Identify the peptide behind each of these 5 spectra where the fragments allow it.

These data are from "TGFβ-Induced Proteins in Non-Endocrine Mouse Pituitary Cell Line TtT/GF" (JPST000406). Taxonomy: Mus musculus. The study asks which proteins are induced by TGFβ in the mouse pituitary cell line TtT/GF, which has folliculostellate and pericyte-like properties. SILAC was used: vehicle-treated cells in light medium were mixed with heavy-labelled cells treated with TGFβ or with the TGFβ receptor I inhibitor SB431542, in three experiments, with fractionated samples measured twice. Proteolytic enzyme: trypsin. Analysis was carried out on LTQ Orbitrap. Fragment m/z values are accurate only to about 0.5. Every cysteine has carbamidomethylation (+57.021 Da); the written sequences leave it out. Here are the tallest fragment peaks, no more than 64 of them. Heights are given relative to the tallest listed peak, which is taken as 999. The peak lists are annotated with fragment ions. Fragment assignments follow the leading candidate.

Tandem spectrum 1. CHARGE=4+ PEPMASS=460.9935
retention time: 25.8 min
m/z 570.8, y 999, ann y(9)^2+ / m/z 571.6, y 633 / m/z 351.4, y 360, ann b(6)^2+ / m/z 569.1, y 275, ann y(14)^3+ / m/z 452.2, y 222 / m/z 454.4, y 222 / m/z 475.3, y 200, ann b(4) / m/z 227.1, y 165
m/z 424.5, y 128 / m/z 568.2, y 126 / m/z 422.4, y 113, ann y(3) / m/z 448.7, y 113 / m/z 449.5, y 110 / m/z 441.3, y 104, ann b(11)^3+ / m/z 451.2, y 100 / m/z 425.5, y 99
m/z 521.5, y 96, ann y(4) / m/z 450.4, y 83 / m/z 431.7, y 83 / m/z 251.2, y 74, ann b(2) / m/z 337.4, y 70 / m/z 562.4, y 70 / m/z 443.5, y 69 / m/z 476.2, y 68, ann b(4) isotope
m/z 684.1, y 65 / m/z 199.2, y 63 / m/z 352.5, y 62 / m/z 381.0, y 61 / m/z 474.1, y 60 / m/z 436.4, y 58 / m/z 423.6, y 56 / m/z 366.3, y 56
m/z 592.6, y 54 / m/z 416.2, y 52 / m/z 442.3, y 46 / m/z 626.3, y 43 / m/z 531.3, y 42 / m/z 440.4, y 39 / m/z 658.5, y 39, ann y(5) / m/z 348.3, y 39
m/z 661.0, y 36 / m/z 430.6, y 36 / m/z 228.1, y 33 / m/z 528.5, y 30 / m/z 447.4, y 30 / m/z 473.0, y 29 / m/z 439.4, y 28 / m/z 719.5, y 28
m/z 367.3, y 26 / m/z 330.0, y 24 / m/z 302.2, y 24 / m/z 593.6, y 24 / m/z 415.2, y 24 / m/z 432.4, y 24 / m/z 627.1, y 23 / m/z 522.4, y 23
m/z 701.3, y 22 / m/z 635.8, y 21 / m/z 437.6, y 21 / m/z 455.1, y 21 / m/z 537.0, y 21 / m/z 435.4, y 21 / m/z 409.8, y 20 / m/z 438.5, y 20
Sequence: HLSHPEPEQQHVIQR[Label:13C(6)] (very strong)
Mods: a heavy SILAC label on R15
Chemical formula: C73[13C]6H123N27O24
Monoisotopic mass: 1839.9436 Da
Mass error: +0.7 ppm
Bond coverage: 7 of 14
Precursor neutral mass: 1839.945 Da
Stretches of unproven order: S3-H4, P5-E6, P7-Q10, I13-R15

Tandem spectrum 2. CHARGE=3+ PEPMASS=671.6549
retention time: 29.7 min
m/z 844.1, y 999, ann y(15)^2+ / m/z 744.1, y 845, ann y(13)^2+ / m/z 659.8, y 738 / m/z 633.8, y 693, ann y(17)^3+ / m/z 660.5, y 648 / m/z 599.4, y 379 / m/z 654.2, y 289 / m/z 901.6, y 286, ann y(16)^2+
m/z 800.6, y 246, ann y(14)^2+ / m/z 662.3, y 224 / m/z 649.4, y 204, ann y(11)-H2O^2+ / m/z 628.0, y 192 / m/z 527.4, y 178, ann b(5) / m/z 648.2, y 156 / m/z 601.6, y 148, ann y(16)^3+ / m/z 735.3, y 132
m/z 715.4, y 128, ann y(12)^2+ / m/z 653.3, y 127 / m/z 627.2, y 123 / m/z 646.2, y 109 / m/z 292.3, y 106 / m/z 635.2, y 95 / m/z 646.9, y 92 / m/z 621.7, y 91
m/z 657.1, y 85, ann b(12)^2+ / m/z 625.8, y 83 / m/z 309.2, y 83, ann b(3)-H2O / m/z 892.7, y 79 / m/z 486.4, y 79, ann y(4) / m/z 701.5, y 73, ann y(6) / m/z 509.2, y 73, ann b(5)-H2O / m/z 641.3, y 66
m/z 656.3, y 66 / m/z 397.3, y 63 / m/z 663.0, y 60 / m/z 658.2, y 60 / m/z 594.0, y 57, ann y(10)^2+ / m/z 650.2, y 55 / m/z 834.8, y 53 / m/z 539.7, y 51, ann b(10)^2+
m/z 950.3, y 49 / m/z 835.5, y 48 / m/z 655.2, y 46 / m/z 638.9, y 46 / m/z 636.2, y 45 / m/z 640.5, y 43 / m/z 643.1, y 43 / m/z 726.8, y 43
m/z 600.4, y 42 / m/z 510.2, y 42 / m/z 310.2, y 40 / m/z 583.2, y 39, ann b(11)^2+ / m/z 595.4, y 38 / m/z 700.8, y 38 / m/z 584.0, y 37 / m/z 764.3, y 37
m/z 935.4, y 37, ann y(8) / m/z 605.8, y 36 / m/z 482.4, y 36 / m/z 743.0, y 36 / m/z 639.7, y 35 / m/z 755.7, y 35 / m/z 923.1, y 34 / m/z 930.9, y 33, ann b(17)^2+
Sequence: NPDSLGNEHNSFSQPVHK[Label:13C(6)] (very strong)
Mods: a heavy SILAC label on K18
Chemical formula: C79[13C]6H127N27O30
Monoisotopic mass: 2011.9443 Da
Mass error: -0.7 ppm
Bond coverage: 12 of 17
Precursor neutral mass: 2011.943 Da
Stretches of unproven order: N7-E8, H9-N10, S13-Q14, P15-H17

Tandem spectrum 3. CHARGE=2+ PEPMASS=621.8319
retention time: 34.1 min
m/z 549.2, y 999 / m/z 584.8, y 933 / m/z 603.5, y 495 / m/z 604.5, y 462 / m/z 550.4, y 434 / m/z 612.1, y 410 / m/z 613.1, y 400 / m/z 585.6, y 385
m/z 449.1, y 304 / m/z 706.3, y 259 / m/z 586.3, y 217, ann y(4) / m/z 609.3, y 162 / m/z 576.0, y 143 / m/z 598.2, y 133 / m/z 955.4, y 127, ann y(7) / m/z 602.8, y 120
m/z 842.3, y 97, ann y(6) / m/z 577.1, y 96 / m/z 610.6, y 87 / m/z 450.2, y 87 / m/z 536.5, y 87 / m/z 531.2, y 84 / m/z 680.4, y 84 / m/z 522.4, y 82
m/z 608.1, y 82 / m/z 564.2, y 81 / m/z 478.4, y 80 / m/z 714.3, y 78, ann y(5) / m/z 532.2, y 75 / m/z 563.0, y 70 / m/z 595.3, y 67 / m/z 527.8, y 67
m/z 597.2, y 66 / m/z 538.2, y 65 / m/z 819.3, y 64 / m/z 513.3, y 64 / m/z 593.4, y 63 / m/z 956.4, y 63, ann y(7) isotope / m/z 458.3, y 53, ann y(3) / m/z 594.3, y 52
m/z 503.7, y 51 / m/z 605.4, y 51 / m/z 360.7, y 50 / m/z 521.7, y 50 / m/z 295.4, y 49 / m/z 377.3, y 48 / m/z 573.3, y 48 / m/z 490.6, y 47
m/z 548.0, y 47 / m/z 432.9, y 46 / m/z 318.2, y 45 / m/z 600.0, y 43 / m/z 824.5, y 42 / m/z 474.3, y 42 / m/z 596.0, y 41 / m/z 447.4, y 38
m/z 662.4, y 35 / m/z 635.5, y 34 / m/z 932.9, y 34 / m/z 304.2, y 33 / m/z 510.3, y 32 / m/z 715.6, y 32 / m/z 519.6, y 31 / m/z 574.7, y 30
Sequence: STVLQQQYNR[Label:13C(6)] (moderate)
Precursor neutral mass: 1241.649 Da

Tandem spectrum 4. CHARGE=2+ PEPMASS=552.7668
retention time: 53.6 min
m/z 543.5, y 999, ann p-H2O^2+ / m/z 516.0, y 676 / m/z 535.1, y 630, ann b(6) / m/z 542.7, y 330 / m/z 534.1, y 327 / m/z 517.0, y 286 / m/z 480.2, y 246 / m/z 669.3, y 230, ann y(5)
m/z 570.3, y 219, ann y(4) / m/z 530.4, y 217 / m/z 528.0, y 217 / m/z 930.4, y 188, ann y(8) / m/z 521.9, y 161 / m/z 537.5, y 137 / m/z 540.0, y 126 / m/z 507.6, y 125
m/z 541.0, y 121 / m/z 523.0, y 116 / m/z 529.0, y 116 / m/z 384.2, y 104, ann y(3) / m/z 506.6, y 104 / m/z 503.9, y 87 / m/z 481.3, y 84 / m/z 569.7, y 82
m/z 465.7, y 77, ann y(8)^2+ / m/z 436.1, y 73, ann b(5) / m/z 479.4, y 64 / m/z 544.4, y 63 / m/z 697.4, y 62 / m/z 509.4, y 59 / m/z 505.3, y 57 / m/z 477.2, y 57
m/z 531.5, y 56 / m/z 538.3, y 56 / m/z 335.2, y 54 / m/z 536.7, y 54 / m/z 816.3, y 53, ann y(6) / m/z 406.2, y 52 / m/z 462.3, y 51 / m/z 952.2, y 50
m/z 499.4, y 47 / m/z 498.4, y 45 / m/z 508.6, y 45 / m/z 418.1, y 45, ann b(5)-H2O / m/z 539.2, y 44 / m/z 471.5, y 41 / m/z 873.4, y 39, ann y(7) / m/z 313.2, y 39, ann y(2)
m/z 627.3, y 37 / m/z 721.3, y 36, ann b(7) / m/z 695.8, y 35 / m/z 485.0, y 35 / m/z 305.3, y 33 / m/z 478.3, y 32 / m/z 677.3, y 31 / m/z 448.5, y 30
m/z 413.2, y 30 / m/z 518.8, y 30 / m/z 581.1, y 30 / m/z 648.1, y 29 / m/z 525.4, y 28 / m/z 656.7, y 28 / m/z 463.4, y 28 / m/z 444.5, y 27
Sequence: SSGGFVWACK[Label:13C(6)] (very strong)
Mods: a heavy SILAC label on K10
Chemical formula: C43[13C]6H71N13O14S
Monoisotopic mass: 1103.5165 Da
Mass error: +2.3 ppm
Bond coverage: 7 of 9
Precursor neutral mass: 1103.519 Da
Stretches of unproven order: C9-K10

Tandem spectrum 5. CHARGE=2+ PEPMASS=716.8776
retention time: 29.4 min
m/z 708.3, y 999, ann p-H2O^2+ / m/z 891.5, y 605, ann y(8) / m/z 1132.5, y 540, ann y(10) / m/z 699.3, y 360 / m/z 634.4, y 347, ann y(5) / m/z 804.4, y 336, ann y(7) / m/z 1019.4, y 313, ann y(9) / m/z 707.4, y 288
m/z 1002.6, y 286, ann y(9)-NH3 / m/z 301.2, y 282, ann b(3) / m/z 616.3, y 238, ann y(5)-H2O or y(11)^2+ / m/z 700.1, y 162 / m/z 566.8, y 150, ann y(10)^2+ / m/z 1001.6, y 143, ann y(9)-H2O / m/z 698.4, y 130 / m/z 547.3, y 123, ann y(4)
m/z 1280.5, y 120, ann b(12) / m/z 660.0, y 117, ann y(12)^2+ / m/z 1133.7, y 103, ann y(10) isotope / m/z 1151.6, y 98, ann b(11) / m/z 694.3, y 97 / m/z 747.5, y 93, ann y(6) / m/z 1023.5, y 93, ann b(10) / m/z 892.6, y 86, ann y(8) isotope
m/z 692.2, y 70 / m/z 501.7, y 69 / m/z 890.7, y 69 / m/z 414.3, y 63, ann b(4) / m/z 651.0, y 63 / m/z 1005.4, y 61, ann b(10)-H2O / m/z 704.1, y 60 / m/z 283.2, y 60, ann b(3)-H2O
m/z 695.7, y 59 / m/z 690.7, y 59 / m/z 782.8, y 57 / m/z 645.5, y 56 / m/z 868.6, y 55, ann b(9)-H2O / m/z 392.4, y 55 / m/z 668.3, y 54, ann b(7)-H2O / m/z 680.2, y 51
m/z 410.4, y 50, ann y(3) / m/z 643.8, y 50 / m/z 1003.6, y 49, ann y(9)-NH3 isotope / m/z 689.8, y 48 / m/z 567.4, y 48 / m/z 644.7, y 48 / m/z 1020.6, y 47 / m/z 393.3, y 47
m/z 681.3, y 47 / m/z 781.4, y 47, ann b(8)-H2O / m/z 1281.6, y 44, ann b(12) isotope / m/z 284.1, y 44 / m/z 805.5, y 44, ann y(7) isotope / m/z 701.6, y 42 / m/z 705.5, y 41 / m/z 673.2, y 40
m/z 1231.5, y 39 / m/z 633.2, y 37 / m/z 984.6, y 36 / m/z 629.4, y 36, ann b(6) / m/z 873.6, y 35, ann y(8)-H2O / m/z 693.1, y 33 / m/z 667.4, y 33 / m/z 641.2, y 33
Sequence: NSVLQSGLSHQEK[Label:13C(6)] (very strong)
Mods: a heavy SILAC label on K13
Chemical formula: C53[13C]6H99N19O22
Monoisotopic mass: 1431.7413 Da
Mass error: -0.5 ppm
Bond coverage: 11 of 12
Precursor neutral mass: 1431.741 Da
Stretches of unproven order: S2-V3